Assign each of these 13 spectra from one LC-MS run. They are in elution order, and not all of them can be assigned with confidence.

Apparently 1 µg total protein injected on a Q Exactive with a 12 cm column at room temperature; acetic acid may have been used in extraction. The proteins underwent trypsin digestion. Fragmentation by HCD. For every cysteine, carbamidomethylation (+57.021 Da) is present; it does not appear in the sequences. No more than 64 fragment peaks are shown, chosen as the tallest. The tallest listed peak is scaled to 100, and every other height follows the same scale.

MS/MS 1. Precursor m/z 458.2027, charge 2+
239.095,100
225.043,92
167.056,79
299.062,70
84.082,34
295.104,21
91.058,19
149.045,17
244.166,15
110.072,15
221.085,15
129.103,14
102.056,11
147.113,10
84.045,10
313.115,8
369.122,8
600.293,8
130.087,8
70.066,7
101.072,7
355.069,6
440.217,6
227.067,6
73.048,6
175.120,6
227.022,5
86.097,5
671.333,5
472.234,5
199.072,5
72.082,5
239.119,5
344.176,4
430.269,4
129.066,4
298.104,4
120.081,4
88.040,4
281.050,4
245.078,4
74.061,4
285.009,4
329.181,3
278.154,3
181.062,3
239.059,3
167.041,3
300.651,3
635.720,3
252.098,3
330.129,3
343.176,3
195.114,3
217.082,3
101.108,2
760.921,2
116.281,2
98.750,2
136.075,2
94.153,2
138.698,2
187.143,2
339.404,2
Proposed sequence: EDAGAGHMK (likely, 80%)
Labelled peaks: 84.045 [imm(E-H2O)] | 84.082 [imm(K-NH3)] | 88.040 [imm(D)] | 101.108 [imm(K)] | 102.056 [a1] | 110.072 [imm(H)] | 129.103 [y1-H2O] | 130.087 [y1-NH3] | 147.113 [y1] | 217.082 [a2] | 227.067 [b2-H2O] | 245.078 [b2] | 278.154 [y2] | 298.104 [b3-H2O] | 300.651 [y6++] | 472.234 [y4] | 600.293 [y6] | 671.333 [y7]

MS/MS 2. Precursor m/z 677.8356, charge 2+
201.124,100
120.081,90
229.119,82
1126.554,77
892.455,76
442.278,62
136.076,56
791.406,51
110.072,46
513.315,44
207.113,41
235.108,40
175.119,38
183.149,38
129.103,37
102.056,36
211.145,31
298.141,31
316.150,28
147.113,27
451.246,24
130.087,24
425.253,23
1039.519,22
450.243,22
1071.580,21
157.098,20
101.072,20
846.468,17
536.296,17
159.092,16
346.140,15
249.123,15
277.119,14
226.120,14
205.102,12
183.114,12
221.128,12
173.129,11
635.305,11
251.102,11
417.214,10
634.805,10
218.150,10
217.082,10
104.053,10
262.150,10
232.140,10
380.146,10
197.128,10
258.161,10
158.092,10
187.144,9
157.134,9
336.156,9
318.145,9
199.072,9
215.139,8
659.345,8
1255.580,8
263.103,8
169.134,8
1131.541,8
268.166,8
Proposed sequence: VESFTDYAPLGR (near certain, 99%)
Modifications: none | Calculated mass: 1353.6565 Da | Matched intensity: 67% | Cleavages seen: 8 of 11
Labelled peaks: 102.056 [imm(E)] | 120.081 [imm(F)] | 136.076 [imm(Y)] | 158.092 [y1-NH3] | 175.119 [y1] | 183.149 [int(PL-CO)] | 199.072 [int(ES-H2O)] | 201.124 [a2] | 207.113 [int(SF-CO)] | 211.145 [int(PL)] | 217.082 [int(ES)] | 221.128 [int(FT-CO)] | 229.119 [b2] | 232.140 [y2] | 235.108 [int(SF)] | 249.123 [int(FT)] | 268.166 [int(PLG)] | 298.141 [b3-H2O] | 316.150 [b3] | 318.145 [int(SFT-H2O)] | 336.156 [int(SFT)] | 380.146 [int(TDY)] | 425.253 [y4-NH3] | 442.278 [y4] | 513.315 [y5] | 659.345 [y6-NH3] | 791.406 [y7] | 892.455 [y8] | 1039.519 [y9] | 1126.554 [y10]

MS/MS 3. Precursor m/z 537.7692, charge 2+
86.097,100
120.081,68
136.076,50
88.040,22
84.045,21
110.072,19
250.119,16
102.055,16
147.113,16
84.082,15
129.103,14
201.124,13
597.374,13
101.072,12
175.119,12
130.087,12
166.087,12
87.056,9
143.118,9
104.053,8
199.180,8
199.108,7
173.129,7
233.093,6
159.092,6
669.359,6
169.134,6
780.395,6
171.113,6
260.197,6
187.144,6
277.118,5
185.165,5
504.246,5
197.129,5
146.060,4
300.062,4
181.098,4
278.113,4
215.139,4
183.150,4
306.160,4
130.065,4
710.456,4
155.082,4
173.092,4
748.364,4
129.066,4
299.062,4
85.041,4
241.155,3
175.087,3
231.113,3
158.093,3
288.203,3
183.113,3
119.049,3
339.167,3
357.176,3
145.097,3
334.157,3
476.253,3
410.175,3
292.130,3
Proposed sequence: NYQFDFLK (toss-up, 50%)
Labelled peaks: 84.045 [imm(Q-NH3)] | 84.082 [imm(K-NH3)] | 86.097 [imm(L/I)] | 87.056 [a1] | 88.040 [imm(D)] | 101.072 [imm(Q)] | 120.081 [imm(F)] | 129.103 [y1-H2O] | 130.087 [y1-NH3] | 136.076 [imm(Y)] | 147.113 [y1] | 250.119 [a2] | 260.197 [y2] | 278.113 [b2] | 292.130 [int(YQ)] | 669.359 [y5] | 780.395 [y6-NH3]

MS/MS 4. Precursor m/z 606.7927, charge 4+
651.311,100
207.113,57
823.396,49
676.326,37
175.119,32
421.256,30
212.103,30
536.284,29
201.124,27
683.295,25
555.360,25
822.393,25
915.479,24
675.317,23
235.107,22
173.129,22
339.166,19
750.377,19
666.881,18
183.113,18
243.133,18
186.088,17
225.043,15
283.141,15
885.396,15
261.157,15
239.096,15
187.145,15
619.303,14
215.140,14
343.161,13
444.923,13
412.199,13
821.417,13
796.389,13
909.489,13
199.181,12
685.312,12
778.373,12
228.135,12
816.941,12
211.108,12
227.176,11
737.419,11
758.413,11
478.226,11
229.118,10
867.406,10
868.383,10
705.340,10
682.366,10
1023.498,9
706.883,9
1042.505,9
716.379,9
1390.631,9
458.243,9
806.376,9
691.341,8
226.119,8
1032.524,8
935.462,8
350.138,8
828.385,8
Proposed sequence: AYDGVGDFVHETVPNAVDDFVR via the M+2 peak (very likely, 90%)
Modifications: none | Calculated mass: 2421.1237 Da | Matched intensity: 31% | Cleavages seen: 10 of 21
Labelled peaks: 175.119 [y1] | 207.113 [a2] | 235.107 [b2] | 283.141 [int(PNA)] | 350.138 [b3] | 421.256 [y3] | 536.284 [y4] | 651.311 [y5] | 750.377 [y6] | 821.417 [y7] | 935.462 [y8] | 1032.524 [y9] | 1390.631 [b13]

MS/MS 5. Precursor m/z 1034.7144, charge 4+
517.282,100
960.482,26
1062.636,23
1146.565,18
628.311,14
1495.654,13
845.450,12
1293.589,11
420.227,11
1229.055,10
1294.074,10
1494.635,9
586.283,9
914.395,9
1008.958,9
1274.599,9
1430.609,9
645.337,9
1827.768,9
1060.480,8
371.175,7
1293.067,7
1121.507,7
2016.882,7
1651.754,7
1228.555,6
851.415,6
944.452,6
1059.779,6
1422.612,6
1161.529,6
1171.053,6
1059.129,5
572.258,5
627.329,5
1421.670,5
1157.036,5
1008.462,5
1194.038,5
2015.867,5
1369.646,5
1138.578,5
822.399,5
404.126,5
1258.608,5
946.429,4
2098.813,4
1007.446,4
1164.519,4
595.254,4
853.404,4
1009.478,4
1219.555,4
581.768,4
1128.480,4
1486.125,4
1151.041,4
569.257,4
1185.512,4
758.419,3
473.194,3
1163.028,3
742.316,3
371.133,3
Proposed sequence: KDDNISCLNTLFNDVHEPEVDECDQWDSLQPCIK via the M+2 peak (near certain, 98%)
Modifications: only the fixed ones | Calculated mass: 4132.8089 Da | Matched intensity: 62% | Cleavages seen: 20 of 33
Labelled peaks: 371.175 [int(PCI)] | 404.126 [int(CDQ)] | 420.227 [y3] | 473.194 [b4] | 517.282 [y4] | 569.257 [b5-NH3] | 572.258 [b10-H2O++] | 586.283 [b5] | 628.311 [y5-NH3] | 645.337 [y5] | 758.419 [y6] | 845.450 [y7] | 946.429 [b8] | 960.482 [y8] | 1008.462 [b17++] | 1008.958 [b17++ iso1] | 1060.480 [b9] | 1121.507 [b19++] | 1146.565 [y9] | 1161.529 [b10] | 1171.053 [b20++] | 1219.555 [b21-H2O++] | 1228.555 [b21++] | 1229.055 [b21++ iso1] | 1274.599 [b11] | 1293.067 [b22++] | 1421.670 [b12] | 1430.609 [b24++] | 1486.125 [b25-NH3++] | 1494.635 [b25++]

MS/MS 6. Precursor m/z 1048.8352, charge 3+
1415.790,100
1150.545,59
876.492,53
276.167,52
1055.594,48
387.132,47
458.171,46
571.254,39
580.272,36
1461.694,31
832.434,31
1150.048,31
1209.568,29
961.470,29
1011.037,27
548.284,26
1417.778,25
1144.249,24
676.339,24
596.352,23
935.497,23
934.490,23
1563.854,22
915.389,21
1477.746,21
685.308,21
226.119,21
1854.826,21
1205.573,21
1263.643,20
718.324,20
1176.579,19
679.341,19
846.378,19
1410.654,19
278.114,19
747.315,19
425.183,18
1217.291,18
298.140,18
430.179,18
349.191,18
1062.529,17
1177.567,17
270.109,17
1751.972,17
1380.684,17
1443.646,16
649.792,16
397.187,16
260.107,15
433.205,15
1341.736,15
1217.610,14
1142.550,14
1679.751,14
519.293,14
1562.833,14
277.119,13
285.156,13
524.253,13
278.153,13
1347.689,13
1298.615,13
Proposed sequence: GYGFVDFESPQAAAAAVDGLNTEGVQAQMAK via the M+2 peak (very likely, 90%)
Modifications: none | Calculated mass: 3141.4713 Da | Matched intensity: 22% | Cleavages seen: 12 of 30
Labelled peaks: 260.107 [b3-H2O] | 278.114 [b3] | 285.156 [int(GLN)] | 349.191 [y3] | 397.187 [a4] | 425.183 [b4] | 524.253 [b5] | 548.284 [y5] | 580.272 [y11-NH3++] | 676.339 [y6] | 832.434 [y8] | 915.389 [b8] | 961.470 [y9] | 1062.529 [y10] | 1176.579 [y11] | 1461.694 [y14]

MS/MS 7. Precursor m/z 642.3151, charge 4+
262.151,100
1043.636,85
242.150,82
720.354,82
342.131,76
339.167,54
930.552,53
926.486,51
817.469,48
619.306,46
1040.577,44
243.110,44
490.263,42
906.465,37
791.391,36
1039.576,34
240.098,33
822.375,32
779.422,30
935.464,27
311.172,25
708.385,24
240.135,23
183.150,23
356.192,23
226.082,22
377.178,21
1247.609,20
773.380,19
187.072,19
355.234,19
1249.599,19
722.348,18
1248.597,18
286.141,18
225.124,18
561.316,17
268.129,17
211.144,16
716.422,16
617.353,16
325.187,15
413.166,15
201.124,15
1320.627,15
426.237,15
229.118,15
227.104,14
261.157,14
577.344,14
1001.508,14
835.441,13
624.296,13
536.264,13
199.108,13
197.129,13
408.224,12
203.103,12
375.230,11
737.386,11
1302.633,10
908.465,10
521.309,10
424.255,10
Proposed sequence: EGVEPIMGHWLAPEDLATELDSR via the M+1 peak (very likely, 90%)
Modifications: none | Calculated mass: 2564.2217 Da | Matched intensity: 34% | Cleavages seen: 9 of 22
Labelled peaks: 187.072 [b2] | 262.151 [y2] | 268.129 [b3-H2O] | 286.141 [b3] | 342.131 [int(PED)] | 377.178 [y3] | 413.166 [int(APED)] | 490.263 [y4] | 536.264 [int(PIMGH)] | 619.306 [y5] | 720.354 [y6] | 722.348 [int(PIMGHW)] | 773.380 [y7-H2O] | 791.391 [y7] | 822.375 [b15-H2O++] | 1249.599 [b11] | 1302.633 [b12-H2O]

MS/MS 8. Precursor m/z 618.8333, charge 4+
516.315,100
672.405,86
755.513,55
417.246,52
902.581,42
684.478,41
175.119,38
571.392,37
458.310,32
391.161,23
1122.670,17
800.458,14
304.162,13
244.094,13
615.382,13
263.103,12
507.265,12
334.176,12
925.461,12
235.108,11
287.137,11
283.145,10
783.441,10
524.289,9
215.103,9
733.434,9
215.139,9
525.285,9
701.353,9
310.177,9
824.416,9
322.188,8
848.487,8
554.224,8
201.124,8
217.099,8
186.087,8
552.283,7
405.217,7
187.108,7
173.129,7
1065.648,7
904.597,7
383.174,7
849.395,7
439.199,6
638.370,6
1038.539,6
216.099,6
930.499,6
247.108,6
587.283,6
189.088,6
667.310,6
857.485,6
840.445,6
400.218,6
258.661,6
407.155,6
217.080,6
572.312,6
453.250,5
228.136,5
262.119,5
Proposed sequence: FDQYLNALAHILNTGQGVVLER via the M+1 peak (very likely, 95%)
Modifications: none | Calculated mass: 2470.2969 Da | Matched intensity: 50% | Cleavages seen: 13 of 21
Labelled peaks: 175.119 [y1] | 186.087 [int(NA)] | 216.099 [int(NT)] | 228.136 [int(LN)] | 235.108 [a2] | 244.094 [int(DQ)] | 258.661 [y4++] | 263.103 [b2] | 287.137 [y2-NH3] | 304.162 [y2] | 322.188 [int(LAH)] | 391.161 [b3] | 400.218 [y3-NH3] | 405.217 [int(QYL)] | 407.155 [int(DQY)] | 417.246 [y3] | 516.315 [y4] | 554.224 [b4] | 587.283 [b10++] | 615.382 [y5] | 667.310 [b5] | 672.405 [y6] | 783.441 [y7-NH3] | 800.458 [y7] | 857.485 [y8]

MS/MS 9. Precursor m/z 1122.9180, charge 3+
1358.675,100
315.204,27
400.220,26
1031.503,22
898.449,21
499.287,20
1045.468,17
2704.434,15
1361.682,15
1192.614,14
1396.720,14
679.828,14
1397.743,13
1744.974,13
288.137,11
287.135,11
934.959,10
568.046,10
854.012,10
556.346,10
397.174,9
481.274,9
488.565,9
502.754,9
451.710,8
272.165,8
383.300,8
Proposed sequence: QSALVPSIQGQWTPITWLPTEMNTEQLPAK via the M+2 peak (very likely, 90%)
Modifications: none | Calculated mass: 3363.7173 Da | Matched intensity: 62% | Cleavages seen: 9 of 29
Labelled peaks: 287.135 [b3] | 288.137 [int(WT)] | 315.204 [y3] | 400.220 [b4] | 481.274 [b5-H2O] | 499.287 [b5] | 556.346 [y5] | 679.828 [y12++] | 1031.503 [y9] | 1192.614 [y20++] | 1358.675 [y12] | 1396.720 [b13]

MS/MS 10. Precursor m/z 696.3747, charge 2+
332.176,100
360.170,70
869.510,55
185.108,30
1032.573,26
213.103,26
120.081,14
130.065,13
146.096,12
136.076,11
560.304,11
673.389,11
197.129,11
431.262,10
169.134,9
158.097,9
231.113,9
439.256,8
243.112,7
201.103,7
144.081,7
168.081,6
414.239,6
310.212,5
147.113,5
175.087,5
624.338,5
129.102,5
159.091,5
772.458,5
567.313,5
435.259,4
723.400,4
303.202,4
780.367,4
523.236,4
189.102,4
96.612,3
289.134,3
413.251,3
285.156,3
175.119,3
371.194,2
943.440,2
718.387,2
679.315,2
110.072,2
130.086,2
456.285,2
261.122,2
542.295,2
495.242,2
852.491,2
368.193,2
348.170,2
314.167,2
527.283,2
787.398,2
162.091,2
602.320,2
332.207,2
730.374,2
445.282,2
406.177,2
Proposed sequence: (+26)-FWYPVIEQGVK (likely, 80%)
Labelled peaks: 120.081 [imm(F)] | 129.102 [y1-H2O] | 130.086 [y1-NH3] | 136.076 [imm(Y)] | 146.096 [a1] | 147.113 [y1] | 159.091 [imm(W)] | 169.134 [int(PV-CO)] | 197.129 [int(PV)] | 261.122 [int(YP)] | 285.156 [int(QGV)] | 303.202 [y3] | 310.212 [int(PVI)] | 332.176 [a2] | 360.170 [b2] | 371.194 [int(IEQ)] | 413.251 [y4-H2O] | 414.239 [y4-NH3] | 431.262 [y4] | 435.259 [y8++] | 439.256 [int(PVIE)] | 495.242 [a3] | 523.236 [b3] | 542.295 [y5-H2O] | 560.304 [y5] | 567.313 [int(PVIEQ)] | 624.338 [int(PVIEQG)] | 673.389 [y6] | 772.458 [y7] | 852.491 [y8-NH3] | 869.510 [y8] | 1032.573 [y9]

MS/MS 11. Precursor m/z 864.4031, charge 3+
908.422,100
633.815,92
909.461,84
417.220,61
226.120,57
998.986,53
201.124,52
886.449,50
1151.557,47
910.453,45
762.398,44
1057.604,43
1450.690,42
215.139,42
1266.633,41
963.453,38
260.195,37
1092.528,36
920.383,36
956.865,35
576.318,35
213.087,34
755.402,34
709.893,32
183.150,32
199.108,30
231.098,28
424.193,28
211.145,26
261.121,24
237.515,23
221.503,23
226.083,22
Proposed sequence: AGTETETWTYPSPQMFWNAMLK via the M+2 peak (toss-up, 40%); alternatively AGTETETWTYPSPQ(deam)MFWNAMLK via the M+1 peak (long shot, 15%)
The 1 Da shift has two readings: isotope or deamidation.
Labelled peaks, taking the likeliest candidate: 260.195 [y2] | 576.318 [y5] | 762.398 [y6] | 909.461 [y7] | 1151.557 [y9-NH3]

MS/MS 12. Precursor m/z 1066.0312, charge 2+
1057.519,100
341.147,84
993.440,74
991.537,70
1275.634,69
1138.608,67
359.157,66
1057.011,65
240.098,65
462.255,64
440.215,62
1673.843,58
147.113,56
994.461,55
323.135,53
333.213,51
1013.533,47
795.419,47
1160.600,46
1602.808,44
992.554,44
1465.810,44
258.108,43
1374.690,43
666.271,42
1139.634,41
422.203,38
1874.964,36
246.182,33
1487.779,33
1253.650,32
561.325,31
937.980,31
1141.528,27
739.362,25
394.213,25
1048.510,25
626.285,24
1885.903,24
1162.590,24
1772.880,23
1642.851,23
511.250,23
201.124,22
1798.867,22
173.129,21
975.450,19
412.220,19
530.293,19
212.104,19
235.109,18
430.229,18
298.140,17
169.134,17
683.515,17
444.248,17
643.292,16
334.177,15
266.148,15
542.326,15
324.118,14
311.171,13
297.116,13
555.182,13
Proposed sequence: EQTVADLVDFPVSFVESVK with a sodium ion in place of a proton (+21.982 Da); the site is not settled (very likely, 90%)
Labelled peaks: 147.113 [y1] | 173.129 [int(TV-CO)] | 201.124 [int(TV)] | 235.109 [int(SF)] | 240.098 [b2-H2O] | 246.182 [y2] | 258.108 [b2] | 333.213 [y3] | 334.177 [int(VSF)] | 341.147 [b3-H2O] | 359.157 [b3] | 440.215 [b4-H2O] | 444.248 [y4-H2O] | 462.255 [y4] | 511.250 [b5-H2O] | 561.325 [y5] | 626.285 [b6-H2O] | 739.362 [b7-H2O] | 795.419 [y7] | 975.450 [b9-H2O] | 991.537 [y9] | 993.440 [b9] | 1057.011 [parent-H2O++] | 1057.519 [parent-NH3++] | 1138.608 [y10] | 1275.634 [y11] | 1374.690 [y12] | 1487.779 [y13] | 1602.808 [y14] | 1673.843 [y15] | 1798.867 [b16] | 1885.903 [b17]

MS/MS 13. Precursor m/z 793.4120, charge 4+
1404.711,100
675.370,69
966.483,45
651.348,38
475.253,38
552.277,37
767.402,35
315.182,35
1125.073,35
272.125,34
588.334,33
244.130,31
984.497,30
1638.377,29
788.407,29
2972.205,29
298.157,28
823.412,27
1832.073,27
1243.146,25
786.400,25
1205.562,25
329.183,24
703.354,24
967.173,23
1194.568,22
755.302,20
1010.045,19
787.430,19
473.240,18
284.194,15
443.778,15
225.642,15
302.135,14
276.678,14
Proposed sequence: DGVDSVIHVLSDTIWKPIFDEQSLEQAK via the M+1 peak (toss-up, 60%)
Labelled peaks: 244.130 [a3] | 272.125 [b3] | 302.135 [int(VDS)] | 329.183 [y3-NH3] | 473.240 [int(PIFD)] | 475.253 [y4] | 588.334 [y5] | 675.370 [y6] | 786.400 [y7-NH3] | 1194.568 [y10] | 1404.711 [y12]